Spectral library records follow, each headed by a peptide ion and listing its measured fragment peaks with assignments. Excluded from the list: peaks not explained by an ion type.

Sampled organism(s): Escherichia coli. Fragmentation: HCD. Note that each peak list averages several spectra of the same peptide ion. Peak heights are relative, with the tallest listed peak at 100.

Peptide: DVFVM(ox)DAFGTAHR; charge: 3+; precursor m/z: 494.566
110.071   14.7 [H immonium]
120.080   69.4 [F immonium]
158.092   2.1 [y1-NH3]
159.077   4.0 [GT internal]
173.092   2.5 [TA internal]
175.118   22.4 [y1]
187.072   4.9 [DA internal]
187.107   100.0 [a2]
215.102   18.4 [b2]
247.111   4.0 [VM(ox) internal]
263.069   12.1 [M(ox)D internal]
312.178   6.4 [y2]
334.106   10.5 [M(ox)DA internal]
344.679   2.5 [y6 2+]
362.135   4.7 [VM(ox)D internal]
362.173   3.8 [b3]
383.214   8.5 [y3]
394.178   3.4 [FVM(ox) internal]
479.229   4.9 [y9-CH4SO 2+]
484.261   6.9 [y4]
509.205   4.4 [FVM(ox)D internal]
511.227   11.9 [y9 2+]
523.273   3.0 [y5-H2O]
528.764   4.2 [y10-CH4SO 2+]
541.282   36.8 [y5]
560.761   6.8 [y10 2+]
634.295   5.5 [y11 2+]
670.342   2.5 [y6-H2O]
688.350   29.7 [y6]
759.386   14.0 [y7]
874.411   22.1 [y8]
957.449   10.7 [y9-CH4SO]
1021.446   8.2 [y9]
Estimated confidence: very strong, 99%